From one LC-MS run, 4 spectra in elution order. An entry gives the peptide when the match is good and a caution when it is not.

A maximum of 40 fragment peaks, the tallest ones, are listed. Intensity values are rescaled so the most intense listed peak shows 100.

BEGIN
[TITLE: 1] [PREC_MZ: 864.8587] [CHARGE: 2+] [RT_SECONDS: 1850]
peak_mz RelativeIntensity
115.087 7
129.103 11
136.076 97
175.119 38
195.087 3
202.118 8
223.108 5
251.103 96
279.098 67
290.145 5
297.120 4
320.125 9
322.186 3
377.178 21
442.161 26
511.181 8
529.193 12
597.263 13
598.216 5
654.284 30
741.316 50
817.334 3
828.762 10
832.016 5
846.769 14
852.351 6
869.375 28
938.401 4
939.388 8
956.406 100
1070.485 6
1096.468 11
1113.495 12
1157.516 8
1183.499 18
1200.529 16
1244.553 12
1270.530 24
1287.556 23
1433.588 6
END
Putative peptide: DYYSSR(+0.98)SQSGGYSDR (very high, 99%)
Labelled peaks:
175.119 → y1 +R
290.145 → y2 +D
377.178 → y3 +S
597.263 → y5 +GY
654.284 → y6 +G
741.316 → y7 +S
869.375 → y8 +Q
956.406 → y9 +S
1113.495 → y10 +R(+0.98)
1200.529 → y11 +S
1287.556 → y12 +S
279.098 → b2 +DY
442.161 → b3 +Y
529.193 → b4 +S
852.351 → y8-NH3
938.401 → y9-H2O
939.388 → y9-NH3
1096.468 → y10-NH3
1183.499 → y11-NH3
1270.530 → y12-NH3
1433.588 → y13-NH3
511.181 → b4-H2O
598.216 → b5-H2O
251.103 → a2
136.076 → imm. Y

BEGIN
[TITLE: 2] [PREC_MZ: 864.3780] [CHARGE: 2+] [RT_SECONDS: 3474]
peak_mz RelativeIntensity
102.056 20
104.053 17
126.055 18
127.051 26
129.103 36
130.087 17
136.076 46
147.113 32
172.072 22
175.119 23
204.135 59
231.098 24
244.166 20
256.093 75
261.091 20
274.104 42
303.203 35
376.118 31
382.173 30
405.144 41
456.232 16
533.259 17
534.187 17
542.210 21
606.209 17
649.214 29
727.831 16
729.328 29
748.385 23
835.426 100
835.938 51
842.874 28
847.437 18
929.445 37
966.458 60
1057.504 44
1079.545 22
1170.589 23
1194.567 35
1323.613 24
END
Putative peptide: (+43.01)-TEMEDLMSSKDDVGK (very high, 99%)
Labelled peaks:
147.113 → y1 +K
204.135 → y2 +G
303.203 → y3 +V
533.259 → y5 +DD
748.385 → y7 +SK
966.458 → y9 +MS
1079.545 → y10 +L
1194.567 → y11 +D
1323.613 → y12 +E
727.831 → y13²⁺ +M
274.104 → b2 +(+43.01)-TE
405.144 → b3 +M
534.187 → b4 +E
649.214 → b5 +D
129.103 → y1-H2O
130.087 → y1-NH3
256.093 → b2-H2O
261.091 → internal EM
376.118 → internal MED
102.056 → imm. E
104.053 → imm. M

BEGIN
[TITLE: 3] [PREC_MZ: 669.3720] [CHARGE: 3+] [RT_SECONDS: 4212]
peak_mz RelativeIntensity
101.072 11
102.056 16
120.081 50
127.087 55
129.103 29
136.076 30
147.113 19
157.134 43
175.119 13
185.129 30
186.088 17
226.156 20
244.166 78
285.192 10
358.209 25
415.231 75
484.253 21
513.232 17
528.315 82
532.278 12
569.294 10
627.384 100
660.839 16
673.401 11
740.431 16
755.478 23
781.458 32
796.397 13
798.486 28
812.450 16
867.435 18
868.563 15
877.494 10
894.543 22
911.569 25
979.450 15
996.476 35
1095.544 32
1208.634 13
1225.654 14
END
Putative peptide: ALGQNPTNAEVLK(+43.01)VLGNPK (very high, 99%)
Labelled peaks:
147.113 → y1 +K
244.166 → y2 +P
358.209 → y3 +N
415.231 → y4 +G
528.315 → y5 +L
627.384 → y6 +V
798.486 → y7 +K(+43.01)
911.569 → y8 +L
185.129 → b2 +AL
484.253 → b5 +GQN
796.397 → b8 +PTN
867.435 → b9 +A
996.476 → b10 +E
1095.544 → b11 +V
1208.634 → b12 +L
129.103 → y1-H2O
226.156 → y2-H2O
781.458 → y7-NH3
894.543 → y8-NH3
979.450 → b10-NH3
157.134 → a2
186.088 → internal GQ
285.192 → internal LK(+43.01)
513.232 → internal PTNAE
101.072 → imm. Q
102.056 → imm. E

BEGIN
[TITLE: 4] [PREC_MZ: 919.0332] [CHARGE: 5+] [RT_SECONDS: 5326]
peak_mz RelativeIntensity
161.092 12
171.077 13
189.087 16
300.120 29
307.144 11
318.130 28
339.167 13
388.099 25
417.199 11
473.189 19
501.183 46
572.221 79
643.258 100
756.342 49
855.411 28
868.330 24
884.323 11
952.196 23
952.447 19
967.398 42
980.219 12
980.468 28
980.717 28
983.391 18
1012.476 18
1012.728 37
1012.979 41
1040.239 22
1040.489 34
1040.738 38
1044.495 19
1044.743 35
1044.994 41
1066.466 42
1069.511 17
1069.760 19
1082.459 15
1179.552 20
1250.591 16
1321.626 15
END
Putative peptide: TSEVQELQNDLDRETSSLQELEAQKQDAQDRLDEMDQQK (low, 60%)
Labelled peaks:
189.087 → b2 +TS
318.130 → b3 +E
417.199 → b4 +V
1321.626 → y22-NH3²⁺
171.077 → b2-H2O
300.120 → b3-H2O
1012.476 → b9-NH3
756.342 → b13-NH3²⁺
161.092 → a2

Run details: Sample source (organism): Homo sapiens. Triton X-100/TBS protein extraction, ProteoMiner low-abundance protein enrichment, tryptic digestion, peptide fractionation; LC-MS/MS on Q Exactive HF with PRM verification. Conditions of this sample: material: kidney tissue; method: LC-MS/MS, Q Exactive HF. The proteins had been digested by trypsin. The technique used to fragment the peptides was HCD.